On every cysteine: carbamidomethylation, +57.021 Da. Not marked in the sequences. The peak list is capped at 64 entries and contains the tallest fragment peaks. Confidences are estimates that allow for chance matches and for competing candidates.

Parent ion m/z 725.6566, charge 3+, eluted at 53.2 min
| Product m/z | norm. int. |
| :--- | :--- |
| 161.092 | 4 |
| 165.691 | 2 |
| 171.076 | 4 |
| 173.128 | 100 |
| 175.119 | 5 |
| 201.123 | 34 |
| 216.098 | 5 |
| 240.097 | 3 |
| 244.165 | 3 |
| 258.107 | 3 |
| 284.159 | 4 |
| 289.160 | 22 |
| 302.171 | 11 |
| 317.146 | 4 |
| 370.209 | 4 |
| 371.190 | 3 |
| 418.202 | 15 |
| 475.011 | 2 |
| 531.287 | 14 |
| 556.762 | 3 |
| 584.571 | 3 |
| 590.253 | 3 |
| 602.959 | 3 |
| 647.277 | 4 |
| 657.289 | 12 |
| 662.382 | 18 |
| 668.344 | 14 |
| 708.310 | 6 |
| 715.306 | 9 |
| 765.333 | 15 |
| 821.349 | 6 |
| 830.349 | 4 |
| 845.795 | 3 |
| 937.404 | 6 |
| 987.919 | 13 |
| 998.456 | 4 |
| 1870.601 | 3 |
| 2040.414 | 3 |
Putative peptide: SITSQETDSNNSNEHLENR
Estimated confidence: 99%
Could also be: -
Calculated mass: 2173.9472 Da
Bonds covered: 11 of 18
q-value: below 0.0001
Protein: CID domain-containing protein (TRIADDRAFT_60354, B3S7Z7)
Location: 521-539
Neutral mass: 2173.948 Da
Peak identities: a2+ at 173.128, y1+ at 175.119, b2+ at 201.123, int SQ at 216.098, int QE-H2O at 240.097, int QE at 258.107, b3-H2O+ at 284.159, y2+ at 289.160, b3+ at 302.171, int TSQ at 317.146, b4-H2O+ at 371.190, y3+ at 418.202, y4+ at 531.287, y9++ at 556.762, y11++ at 657.289, y5+ at 668.344, y13++ at 765.333, y14-NH3++ at 821.349, y16++ at 937.404, y17++ at 987.919, y8+ at 998.456

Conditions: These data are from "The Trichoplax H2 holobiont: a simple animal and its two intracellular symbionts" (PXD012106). This sample is of Trichoplax sp. H2 origin. Recorded for this sample: material: whole animals. The protease here was trypsin. The fragmentation method was HCD, and the measurements were made on Q Exactive.